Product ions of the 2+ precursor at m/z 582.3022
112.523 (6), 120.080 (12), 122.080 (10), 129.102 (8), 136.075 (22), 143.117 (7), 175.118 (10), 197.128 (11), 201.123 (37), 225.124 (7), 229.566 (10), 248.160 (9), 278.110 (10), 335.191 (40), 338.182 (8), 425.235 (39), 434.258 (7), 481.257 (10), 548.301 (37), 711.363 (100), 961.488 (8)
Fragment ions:
248.160: y2
335.191: y3
434.258: y4
548.301: y5
711.363: y6
225.124: b2
129.102: y1-18
197.128: a2
278.110: int. YN
136.075: immonium Y
Peptide call: [-17.0265]-QLDIYNVSTK [high, 99%]
Calculated mass: 1162.5870 Da | Intensity explained: 61% | Backbone bonds with an ion: 6 of 9 | Protein: Protein-L-isoaspartate O-methyltransferase (pcm, Q9KUI8) | Residues: 119-128

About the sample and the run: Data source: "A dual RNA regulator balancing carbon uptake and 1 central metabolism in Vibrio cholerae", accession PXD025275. Sample species: Vibrio cholerae O1 biovar El Tor str. N16961. The sample: material: cell lysate immunoprecipitate; genotype: wild type with SPA-tagged vcdP over-expression plasmid; treatment: anti-FLAG pull-down; medium: LB; time: mid-log phase. Cleavage enzyme: trypsin. Instrument: Q Exactive Plus, HCD.